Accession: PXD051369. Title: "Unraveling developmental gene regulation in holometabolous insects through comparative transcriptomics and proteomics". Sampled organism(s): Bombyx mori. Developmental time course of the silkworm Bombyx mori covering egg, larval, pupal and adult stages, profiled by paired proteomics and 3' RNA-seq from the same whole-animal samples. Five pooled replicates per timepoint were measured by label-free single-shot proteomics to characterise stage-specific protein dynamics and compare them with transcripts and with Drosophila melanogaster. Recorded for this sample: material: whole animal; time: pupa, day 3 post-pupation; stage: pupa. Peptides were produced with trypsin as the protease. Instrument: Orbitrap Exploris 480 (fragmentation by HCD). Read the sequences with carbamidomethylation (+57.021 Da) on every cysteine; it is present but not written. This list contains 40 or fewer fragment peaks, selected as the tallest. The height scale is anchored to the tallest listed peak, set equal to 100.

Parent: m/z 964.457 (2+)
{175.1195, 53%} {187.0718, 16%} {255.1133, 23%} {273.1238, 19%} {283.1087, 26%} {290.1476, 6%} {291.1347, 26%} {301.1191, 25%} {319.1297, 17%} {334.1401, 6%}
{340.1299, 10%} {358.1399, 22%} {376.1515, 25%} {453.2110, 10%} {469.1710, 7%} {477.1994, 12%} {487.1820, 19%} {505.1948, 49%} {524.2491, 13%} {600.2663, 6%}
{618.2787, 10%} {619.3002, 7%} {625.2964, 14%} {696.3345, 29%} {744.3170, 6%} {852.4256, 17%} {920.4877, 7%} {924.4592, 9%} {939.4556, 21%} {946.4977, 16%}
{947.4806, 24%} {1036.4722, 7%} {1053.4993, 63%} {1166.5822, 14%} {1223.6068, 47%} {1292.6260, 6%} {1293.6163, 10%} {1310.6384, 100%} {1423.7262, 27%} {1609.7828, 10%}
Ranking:
1. [Acetyl]-EFGEISGINSGVATAYDR (fair)
Observed mass: 1926.899 Da
What each peak is: 175.1195 [y1]; 187.0718 [int(GE)]; 273.1238 [y2-NH3]; 290.1476 [y2]; 291.1347 [a2]; 301.1191 [b2-H2O]; 319.1297 [b2]; 334.1401 [int(FGE)]; 358.1399 [b3-H2O]; 376.1515 [b3]; 453.2110 [y3]; 477.1994 [a4]; 487.1820 [b4-H2O]; 505.1948 [b4]; 524.2491 [y4]; 600.2663 [b5-H2O]; 618.2787 [b5]; 625.2964 [y5]; 696.3345 [y6]; 744.3170 [b7-H2O]; 852.4256 [y8]; 939.4556 [y9]; 1036.4722 [y10-NH3]; 1053.4993 [y10]; 1166.5822 [y11]; 1223.6068 [y12]; 1292.6260 [y13-H2O]; 1293.6163 [y13-NH3]; 1310.6384 [y13]; 1423.7262 [y14]; 1609.7828 [y16]